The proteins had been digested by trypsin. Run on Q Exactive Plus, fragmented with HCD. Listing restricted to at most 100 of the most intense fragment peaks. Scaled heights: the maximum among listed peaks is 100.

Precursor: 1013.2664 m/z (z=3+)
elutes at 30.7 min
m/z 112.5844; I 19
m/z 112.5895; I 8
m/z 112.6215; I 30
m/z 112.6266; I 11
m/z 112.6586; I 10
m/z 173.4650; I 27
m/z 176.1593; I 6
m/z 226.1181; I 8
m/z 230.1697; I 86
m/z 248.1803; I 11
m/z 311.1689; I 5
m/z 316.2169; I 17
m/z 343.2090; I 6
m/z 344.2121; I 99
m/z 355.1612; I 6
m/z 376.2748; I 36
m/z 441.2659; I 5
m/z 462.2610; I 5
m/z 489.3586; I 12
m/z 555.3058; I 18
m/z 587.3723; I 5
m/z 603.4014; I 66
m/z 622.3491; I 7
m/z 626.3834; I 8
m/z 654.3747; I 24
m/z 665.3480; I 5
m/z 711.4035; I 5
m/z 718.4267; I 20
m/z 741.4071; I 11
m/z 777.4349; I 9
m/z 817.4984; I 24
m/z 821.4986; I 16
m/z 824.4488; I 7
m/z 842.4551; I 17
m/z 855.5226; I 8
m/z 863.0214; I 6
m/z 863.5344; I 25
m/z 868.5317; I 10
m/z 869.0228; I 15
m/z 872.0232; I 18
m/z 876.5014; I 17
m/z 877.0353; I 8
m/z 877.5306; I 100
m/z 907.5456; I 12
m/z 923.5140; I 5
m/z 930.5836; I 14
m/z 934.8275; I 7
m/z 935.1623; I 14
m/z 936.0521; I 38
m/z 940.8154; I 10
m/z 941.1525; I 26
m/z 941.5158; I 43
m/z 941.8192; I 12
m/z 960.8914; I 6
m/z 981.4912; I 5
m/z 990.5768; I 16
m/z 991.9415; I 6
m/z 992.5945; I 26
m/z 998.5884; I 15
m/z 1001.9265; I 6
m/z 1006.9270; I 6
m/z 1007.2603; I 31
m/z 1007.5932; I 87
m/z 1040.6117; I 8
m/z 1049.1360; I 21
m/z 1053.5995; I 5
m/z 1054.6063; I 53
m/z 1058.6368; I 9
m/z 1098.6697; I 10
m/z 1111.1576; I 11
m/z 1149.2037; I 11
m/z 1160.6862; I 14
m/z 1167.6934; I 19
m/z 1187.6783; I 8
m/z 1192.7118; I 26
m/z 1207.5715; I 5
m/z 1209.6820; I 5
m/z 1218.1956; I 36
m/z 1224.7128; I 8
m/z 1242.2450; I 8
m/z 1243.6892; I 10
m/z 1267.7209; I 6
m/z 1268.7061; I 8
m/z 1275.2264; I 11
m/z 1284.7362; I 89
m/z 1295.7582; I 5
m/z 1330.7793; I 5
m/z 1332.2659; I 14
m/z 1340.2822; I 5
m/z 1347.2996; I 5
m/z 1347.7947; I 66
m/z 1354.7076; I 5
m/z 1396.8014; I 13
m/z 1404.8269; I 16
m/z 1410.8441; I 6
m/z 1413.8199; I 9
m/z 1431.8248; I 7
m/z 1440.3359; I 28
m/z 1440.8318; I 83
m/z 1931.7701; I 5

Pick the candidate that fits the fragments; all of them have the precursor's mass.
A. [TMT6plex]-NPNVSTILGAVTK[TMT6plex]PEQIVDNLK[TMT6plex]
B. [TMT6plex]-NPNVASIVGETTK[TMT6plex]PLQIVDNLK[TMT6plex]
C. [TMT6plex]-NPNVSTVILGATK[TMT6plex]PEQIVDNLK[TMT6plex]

C fits best.

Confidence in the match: firm
Annotation: 877.5306 = b13 2+ | 344.2121 = b1 | 1284.7362 = y9 | 1007.5932 = parent-NH3 3+ | 230.1697 = tag ion | 603.4014 = y3 | 1347.7947 = y21 2+ | 1054.6063 = b8 | 941.5158 = b7 | 936.0521 = y13 2+ | 1218.1956 = b19 2+ | 376.2748 = y1 | 1007.2603 = parent-H2O 3+ | 992.5945 = y14 2+ | 1192.7118 = y18 2+ | 817.4984 = y5 | 654.3747 = b4 | 1049.1360 = y15 2+ | 718.4267 = y4 | 1167.6934 = b9 | 555.3058 = b3 | 872.0232 = y11 2+ | 842.4551 = b6 | 316.2169 = a1 | 990.5768 = b15 2+ | 821.4986 = y10 2+ | 869.0228 = b13-NH3 2+ | 930.5836 = y6 | 1160.6862 = b18 2+ | 1396.8014 = b12 | 489.3586 = y2 | 907.5456 = y12 2+ | 1149.2037 = y17 2+ | 741.4071 = b5 | 1111.1576 = b17 2+ | 1275.2264 = b20 2+ | 868.5317 = b13-H2O 2+ | 1098.6697 = y16 2+ | 1058.6368 = y7 | 1187.6783 = y8 | 626.3834 = a4 | 1224.7128 = b10 | 1242.2450 = y19 2+ | 824.4488 = b6-H2O | 1267.7209 = y9-NH3 | 355.1612 = internal PEQ | 863.0214 = y11-H2O 2+ | 1295.7582 = b11 | 587.3723 = internal GATK[TMT6plex] | 923.5140 = b7-H2O | 441.2659 = b2 | 1209.6820 = b19-NH3 2+ | 311.1689 = internal PNV